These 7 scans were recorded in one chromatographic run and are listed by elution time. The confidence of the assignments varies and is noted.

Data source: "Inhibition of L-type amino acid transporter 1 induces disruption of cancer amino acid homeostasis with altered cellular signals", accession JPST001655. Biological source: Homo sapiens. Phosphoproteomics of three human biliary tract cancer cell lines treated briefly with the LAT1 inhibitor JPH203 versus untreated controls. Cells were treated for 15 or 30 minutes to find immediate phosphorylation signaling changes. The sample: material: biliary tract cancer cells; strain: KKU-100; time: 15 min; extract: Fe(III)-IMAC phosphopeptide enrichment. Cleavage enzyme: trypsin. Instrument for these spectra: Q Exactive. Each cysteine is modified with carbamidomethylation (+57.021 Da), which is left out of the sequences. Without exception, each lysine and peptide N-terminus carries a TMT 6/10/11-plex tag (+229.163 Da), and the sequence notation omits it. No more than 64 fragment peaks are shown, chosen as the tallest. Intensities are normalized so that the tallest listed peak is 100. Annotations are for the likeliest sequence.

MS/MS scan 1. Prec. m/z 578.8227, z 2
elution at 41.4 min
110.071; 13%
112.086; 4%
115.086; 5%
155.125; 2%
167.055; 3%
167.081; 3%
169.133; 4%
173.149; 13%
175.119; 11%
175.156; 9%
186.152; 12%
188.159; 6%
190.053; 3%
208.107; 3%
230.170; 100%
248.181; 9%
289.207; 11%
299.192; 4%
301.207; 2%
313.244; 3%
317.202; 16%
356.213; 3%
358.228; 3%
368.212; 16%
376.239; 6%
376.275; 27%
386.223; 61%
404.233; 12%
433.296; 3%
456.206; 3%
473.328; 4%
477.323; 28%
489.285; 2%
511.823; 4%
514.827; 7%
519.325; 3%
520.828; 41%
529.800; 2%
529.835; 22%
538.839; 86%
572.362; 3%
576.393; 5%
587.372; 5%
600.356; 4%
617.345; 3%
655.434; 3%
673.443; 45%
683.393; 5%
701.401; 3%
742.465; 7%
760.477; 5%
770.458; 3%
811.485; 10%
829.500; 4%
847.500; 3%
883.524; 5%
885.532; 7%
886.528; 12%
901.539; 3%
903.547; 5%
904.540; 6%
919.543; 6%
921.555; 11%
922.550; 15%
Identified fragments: -
Peptide: no reliable match

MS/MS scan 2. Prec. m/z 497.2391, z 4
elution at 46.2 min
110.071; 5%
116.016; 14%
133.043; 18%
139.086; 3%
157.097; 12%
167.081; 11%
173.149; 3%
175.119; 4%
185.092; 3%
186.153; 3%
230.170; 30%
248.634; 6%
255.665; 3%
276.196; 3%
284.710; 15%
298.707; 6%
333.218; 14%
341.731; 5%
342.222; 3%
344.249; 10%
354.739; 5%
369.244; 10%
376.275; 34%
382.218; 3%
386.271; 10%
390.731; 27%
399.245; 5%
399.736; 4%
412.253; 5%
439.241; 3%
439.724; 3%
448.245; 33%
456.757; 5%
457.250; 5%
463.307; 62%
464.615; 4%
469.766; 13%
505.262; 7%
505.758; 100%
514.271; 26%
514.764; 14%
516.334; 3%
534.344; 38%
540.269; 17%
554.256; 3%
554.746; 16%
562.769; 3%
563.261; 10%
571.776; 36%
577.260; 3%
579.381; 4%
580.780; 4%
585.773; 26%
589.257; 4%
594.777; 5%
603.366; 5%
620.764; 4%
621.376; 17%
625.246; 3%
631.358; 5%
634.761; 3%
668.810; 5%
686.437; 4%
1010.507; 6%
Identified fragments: imm C(cam) = 133.043, int(PS-CO) = 157.097, int(PS-H2O) = 167.081, int(PS) = 185.092, intact tag = 230.170, b(3)^2 = 298.707, b(4)-H3PO4^2 = 333.218, y(1) = 376.275, b(1) = 386.271, b(5)-H3PO4^2 = 390.731, b(5)^2 = 439.724, b(6)-H3PO4^2 = 448.245, y(2) = 463.307, b(7)-H3PO4^2 = 505.758, y(3)-H2O = 516.334, y(3) = 534.344, b(7)^2 = 554.746, b(3)-NH3 = 579.381, b(8)-H3PO4^2 = 585.773, y(4)-H2O = 603.366, y(4) = 621.376, b(8)^2 = 634.761, b(7)-H3PO4 = 1010.507
Peptide: RPIS[Phospho]DDDCPSASK [0.99]

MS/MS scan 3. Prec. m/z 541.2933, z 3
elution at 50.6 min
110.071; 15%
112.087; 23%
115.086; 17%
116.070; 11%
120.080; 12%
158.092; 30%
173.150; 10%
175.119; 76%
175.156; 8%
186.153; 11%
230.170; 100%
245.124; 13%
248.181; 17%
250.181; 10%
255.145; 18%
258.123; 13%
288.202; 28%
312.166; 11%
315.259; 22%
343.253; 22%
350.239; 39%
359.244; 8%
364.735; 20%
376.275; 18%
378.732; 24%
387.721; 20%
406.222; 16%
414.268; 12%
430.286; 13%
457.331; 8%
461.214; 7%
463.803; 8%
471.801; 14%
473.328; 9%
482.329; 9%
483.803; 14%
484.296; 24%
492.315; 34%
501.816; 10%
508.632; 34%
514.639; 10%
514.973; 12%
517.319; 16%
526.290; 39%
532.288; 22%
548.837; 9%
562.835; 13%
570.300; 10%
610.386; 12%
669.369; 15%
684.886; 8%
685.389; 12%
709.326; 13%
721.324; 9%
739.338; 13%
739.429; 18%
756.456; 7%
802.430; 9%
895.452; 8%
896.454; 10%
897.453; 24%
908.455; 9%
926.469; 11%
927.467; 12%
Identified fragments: imm R-NH3 = 112.087, y(1)-NH3 = 158.092, y(1) = 175.119, intact tag = 230.170, b(2)^2 = 250.181, y(2)-NH3 = 255.145, y(3)-NH3 = 312.166, a(1) = 315.259, b(1) = 343.253, b(4)^2 = 378.732, b(2)-NH3 = 482.329, parent-H3PO4^3 = 508.632, b(8)-H3PO4^2 = 562.835, y(6)-H3PO4 = 570.300, b(3)-NH3 = 610.386, y(7)-H3PO4 = 669.369, b(4)-NH3 = 739.429, b(4) = 756.456
Peptide: LRQEVVST[Phospho]AGPR [0.50]; or LRQEVVS[Phospho]TAGPR [0.45]
Too few site-determining ions to place the modification firmly.

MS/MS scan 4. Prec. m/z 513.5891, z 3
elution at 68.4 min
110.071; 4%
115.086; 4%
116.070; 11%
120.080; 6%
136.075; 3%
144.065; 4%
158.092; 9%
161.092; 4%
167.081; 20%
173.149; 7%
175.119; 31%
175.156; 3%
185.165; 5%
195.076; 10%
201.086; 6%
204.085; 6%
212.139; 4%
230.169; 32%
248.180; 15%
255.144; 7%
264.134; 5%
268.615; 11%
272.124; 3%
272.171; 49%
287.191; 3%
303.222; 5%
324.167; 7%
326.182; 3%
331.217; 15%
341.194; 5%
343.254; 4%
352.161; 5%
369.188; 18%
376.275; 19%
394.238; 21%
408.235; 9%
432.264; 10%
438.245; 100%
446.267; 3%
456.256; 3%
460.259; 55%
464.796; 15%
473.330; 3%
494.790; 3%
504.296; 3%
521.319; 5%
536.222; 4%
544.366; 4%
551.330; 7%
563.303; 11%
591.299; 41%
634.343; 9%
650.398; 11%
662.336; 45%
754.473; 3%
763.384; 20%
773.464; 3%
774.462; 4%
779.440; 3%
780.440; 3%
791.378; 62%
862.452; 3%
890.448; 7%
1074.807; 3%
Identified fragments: -
Peptide: unassigned

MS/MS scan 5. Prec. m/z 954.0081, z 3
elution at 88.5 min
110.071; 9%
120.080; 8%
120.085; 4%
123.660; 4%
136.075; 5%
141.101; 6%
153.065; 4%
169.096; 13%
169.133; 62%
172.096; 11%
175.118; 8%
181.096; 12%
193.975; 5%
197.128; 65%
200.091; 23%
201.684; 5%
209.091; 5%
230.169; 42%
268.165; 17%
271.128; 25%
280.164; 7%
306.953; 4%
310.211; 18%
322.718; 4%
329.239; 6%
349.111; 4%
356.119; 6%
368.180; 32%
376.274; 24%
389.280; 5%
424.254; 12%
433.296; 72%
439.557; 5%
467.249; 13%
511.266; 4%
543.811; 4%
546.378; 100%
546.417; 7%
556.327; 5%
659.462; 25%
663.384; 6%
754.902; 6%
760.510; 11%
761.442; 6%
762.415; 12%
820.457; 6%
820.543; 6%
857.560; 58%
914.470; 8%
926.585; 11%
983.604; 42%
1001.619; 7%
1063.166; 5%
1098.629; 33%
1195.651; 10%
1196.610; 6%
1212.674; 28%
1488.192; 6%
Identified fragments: -
Peptide: unassigned

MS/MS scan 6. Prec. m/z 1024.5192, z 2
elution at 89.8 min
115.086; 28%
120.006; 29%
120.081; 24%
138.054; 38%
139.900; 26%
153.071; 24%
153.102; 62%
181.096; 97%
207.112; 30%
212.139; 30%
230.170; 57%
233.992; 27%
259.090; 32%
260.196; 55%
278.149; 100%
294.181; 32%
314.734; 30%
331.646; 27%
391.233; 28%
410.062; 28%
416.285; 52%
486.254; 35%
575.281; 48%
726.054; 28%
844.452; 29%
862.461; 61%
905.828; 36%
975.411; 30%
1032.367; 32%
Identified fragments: -
Peptide: unassigned

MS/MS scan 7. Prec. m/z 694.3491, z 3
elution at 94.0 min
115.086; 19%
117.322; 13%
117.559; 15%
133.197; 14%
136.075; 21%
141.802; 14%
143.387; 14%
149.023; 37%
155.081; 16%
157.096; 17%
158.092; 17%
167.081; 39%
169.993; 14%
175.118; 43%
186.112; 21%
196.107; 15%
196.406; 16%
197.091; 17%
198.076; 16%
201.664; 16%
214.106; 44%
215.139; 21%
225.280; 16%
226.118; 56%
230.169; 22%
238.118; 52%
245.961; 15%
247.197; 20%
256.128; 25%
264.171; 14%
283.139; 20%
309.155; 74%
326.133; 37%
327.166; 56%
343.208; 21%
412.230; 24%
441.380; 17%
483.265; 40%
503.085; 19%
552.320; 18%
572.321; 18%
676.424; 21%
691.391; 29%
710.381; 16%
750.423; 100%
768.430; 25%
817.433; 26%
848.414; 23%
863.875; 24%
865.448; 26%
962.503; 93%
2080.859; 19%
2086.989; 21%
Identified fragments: -
Peptide: unassigned